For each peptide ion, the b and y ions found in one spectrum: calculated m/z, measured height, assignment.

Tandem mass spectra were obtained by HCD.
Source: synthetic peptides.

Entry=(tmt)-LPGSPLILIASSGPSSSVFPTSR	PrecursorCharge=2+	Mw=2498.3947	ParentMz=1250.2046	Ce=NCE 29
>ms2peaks
{175.119, 40} y1
{343.254, 999} b1
{440.307, 20} b2
{460.251, 160} y4
{497.328, 40} b3
{584.361, 300} b4
{607.320, 80} y5
{706.388, 20} y6
{793.420, 20} y7
{794.497, 120} b6
{907.581, 200} b7
{1020.665, 150} b8
{1064.537, 100} y10
{1079.081, 509} y22++
{1121.559, 150} y11
{1133.750, 200} b9
{1204.787, 110} b10
{1208.591, 140} y12
{1291.819, 40} b11
{1295.623, 230} y13
{1366.660, 370} y14
{1378.851, 20} b12
{1435.872, 30} b13
{1479.744, 250} y15
{1592.828, 260} y16
{1705.912, 70} y17
{1818.996, 20} y18
{1893.089, 40} b18
{1916.049, 190} y19

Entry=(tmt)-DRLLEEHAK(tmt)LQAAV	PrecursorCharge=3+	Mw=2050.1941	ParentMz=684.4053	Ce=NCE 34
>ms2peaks
{118.086, 50} y1
{189.123, 30} y2
{251.153, 100} b2++
{307.695, 20} b3++
{345.197, 150} b1
{428.758, 190} b5++
{493.279, 340} b6++
{501.298, 50} b2
{533.832, 40} y8++
{561.809, 330} b7++
{597.327, 230} b8++
{598.353, 999} y9++
{614.382, 40} b3
{727.466, 30} b4
{775.956, 120} b9++
{832.498, 60} b10++
{854.009, 90} y13++
{856.509, 80} b5
{858.561, 100} y6
{896.528, 60} b11++
{929.598, 100} y7
{967.565, 30} b13++
{985.552, 100} b6
{1066.657, 40} y8
{1122.610, 30} b7
{1193.648, 40} b8

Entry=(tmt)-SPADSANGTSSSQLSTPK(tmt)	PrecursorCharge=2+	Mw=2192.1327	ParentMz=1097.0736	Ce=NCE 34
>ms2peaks
{317.202, 310} b1
{376.276, 90} y1
{473.328, 999} y2
{485.292, 50} b3
{574.376, 160} y3
{600.319, 629} b4
{661.408, 230} y4
{687.351, 70} b5
{758.388, 90} b6
{774.492, 120} y5
{872.431, 110} b7
{902.551, 50} y6
{929.453, 50} b8
{938.976, 90} y17++
{989.583, 70} y7
{1030.500, 50} b9
{1076.615, 40} y8
{1117.532, 30} b10
{1163.647, 60} y9
{1291.596, 20} b12
{1321.716, 70} y11
{1419.655, 60} b13
{1435.759, 70} y12
{1506.796, 30} y13
{1532.739, 70} b14
{1593.828, 120} y14
{1619.771, 30} b15
{1720.819, 60} b16